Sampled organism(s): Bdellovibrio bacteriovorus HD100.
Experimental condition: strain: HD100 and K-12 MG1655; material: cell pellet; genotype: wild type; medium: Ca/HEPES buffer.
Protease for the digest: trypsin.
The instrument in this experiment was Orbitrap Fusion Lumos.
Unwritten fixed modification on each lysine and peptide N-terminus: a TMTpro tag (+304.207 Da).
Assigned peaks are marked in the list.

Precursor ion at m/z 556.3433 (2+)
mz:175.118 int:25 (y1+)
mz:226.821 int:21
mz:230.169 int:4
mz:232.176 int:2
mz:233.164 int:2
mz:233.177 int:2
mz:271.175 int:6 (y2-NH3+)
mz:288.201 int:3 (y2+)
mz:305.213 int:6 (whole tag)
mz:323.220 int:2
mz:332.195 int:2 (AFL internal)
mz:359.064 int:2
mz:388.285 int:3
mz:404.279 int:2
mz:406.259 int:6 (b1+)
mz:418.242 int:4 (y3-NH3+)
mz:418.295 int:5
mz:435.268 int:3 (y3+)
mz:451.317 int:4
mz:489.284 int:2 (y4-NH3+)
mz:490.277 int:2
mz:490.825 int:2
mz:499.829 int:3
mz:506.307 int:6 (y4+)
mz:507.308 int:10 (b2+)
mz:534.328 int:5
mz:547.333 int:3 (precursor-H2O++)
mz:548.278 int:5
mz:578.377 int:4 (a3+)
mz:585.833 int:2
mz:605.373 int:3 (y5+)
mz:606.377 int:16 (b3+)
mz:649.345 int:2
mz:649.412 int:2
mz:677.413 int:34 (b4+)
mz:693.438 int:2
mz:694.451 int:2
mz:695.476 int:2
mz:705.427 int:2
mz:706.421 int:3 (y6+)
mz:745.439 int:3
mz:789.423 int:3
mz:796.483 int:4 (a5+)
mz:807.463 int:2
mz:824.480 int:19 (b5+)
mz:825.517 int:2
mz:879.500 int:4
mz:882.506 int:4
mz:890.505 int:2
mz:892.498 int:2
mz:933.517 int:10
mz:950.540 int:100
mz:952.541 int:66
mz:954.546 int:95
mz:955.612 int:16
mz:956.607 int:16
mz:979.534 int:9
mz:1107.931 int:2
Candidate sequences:
1. TTVAFLR - secure, 99%
Chemical formula: C45[13C]7H87N11[15N]2O13
Monoisotopic mass: 1110.6722 Da
Cleavages seen: 6 of 6
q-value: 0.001
Source protein: Membrane-bound lytic murein transglycosylase D (mltD, Q6MNV5)
Location: 349-355
Species: Bdellovibrio bacteriovorus